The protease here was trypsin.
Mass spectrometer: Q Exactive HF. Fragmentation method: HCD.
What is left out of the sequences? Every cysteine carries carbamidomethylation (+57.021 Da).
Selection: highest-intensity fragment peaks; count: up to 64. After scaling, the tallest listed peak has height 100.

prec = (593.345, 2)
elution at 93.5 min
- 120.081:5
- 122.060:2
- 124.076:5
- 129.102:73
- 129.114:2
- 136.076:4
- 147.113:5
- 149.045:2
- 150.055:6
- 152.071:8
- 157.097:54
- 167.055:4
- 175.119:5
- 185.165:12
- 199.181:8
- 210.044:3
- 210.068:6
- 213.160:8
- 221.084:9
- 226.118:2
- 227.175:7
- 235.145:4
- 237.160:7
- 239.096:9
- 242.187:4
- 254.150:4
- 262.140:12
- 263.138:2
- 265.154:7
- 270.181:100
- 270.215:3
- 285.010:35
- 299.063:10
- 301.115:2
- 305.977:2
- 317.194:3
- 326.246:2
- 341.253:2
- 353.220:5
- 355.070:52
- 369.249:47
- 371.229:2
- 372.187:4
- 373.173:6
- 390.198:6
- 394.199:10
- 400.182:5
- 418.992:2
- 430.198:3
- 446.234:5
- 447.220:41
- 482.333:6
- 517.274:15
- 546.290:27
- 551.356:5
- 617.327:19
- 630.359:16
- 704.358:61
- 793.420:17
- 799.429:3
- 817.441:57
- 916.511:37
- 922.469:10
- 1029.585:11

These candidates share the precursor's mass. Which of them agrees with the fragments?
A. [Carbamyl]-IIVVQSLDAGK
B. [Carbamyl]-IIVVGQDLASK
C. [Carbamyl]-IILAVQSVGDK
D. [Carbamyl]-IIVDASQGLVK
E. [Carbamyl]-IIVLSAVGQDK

Final answer: E, [Carbamyl]-IIVLSAVGQDK. The matched b and y ions number 8 for A, 7 for B, 6 for C, 7 for D and 14 for E.

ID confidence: 90%
Identified fragments: 129.102 a1; 147.113 y1; 157.097 b1; 185.165 int. IV-28; 213.160 int. IV; 242.187 a2; 262.140 y2; 270.181 b2; 301.115 int. GQD; 326.246 int. IVL; 341.253 a3; 369.249 b3; 371.229 int. VLSA; 372.187 y3-18; 373.173 y3-17; 390.198 y3; 400.182 int. VGQD; 430.198 y4-17; 447.220 y4; 482.333 b4; 546.290 y5; 551.356 b5-18; 617.327 y6; 704.358 y7; 799.429 y8-18; 817.441 y8; 916.511 y9; 1029.585 y10